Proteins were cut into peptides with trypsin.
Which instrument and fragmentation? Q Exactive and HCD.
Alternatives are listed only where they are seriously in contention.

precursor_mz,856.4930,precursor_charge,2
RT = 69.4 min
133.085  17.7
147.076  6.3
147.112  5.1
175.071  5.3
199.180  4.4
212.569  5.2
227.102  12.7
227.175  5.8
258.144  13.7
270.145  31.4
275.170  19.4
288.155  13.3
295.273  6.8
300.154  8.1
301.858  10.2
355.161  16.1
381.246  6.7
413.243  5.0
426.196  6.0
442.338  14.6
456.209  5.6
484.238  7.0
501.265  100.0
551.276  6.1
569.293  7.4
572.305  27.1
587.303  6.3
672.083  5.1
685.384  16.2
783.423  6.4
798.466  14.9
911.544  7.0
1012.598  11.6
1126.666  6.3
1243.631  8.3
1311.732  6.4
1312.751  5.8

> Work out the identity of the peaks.
a2 147.076, y1 147.112, b2 175.071, int LL-CO 199.180, int PE 227.102, int LL 227.175, y2-NH3 258.144, b3-H2O 270.145, y2 275.170, b3 288.155, int LDA 300.154, int PEQ 355.161, int APEQ 426.196, y4-NH3 484.238, y4 501.265, b6-H2O 569.293, y5 572.305, b6 587.303, y6 685.384, b8-H2O 783.423, y7 798.466, y8 911.544, y9 1012.598, y12 1311.732

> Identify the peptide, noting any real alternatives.
SSLLDALTLLLAPEQK [99%]